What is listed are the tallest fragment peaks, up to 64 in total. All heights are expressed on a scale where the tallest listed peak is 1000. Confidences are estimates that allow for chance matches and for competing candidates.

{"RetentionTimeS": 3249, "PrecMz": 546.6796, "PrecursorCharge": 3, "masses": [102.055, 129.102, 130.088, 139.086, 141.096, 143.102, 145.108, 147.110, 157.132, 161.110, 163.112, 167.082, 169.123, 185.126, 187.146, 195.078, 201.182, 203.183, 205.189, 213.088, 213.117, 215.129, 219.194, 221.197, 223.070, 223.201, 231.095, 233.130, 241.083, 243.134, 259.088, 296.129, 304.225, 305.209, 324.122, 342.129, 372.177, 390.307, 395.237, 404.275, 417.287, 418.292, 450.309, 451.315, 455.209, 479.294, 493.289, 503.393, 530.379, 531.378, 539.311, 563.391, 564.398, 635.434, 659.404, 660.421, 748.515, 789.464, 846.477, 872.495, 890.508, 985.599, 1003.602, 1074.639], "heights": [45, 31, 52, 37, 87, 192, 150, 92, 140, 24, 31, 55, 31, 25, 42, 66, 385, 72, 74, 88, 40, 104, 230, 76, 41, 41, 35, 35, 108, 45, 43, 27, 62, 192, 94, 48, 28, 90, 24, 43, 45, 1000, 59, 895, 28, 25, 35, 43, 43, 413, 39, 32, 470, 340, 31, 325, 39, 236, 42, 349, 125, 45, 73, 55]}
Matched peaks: 451.315: y1+ +K[iTRAQ8plex], 564.398: y2+ +L, 635.434: y3+ +A, 748.515: y4+ +L, 418.292: b1+ +[iTRAQ8plex]-I, 531.378: b2+ +I, 660.421: b3+ +E, 789.464: b4+ +E, 890.508: b5+ +T, 1003.602: b6+ +L, 1074.639: b7+ +A, 872.495: b5-H2O+, 390.307: a1+, 157.132: internal-LA-CO, 185.126: internal-LA, 213.088: internal-ET-H2O, 231.095: internal-ET, 243.134: internal-IE, 372.177: internal-IEE, 102.055: imm E, 305.209: tag ion
First choice: [iTRAQ8plex]-IIEETLALK[iTRAQ8plex] (confidence 99%)
Molecular formula: C61[13C]14H132N16[15N]2O21; Precursor error: -3.4 ppm; Matched intensity: 63%; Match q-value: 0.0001; Taxon: Homo sapiens; Measured neutral mass: 1637.017 Da; Stretches of unproven order: none

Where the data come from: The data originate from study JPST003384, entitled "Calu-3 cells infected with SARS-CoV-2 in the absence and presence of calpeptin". This one is from Homo sapiens. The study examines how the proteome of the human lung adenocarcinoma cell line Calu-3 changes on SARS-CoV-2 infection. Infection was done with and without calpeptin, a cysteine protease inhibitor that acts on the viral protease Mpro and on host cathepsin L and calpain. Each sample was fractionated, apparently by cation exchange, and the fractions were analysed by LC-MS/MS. Conditions of this sample: strain: Calu-3; material: cells. Enzymatic digestion was performed using trypsin. MS/MS acquired on TripleTOF 5600.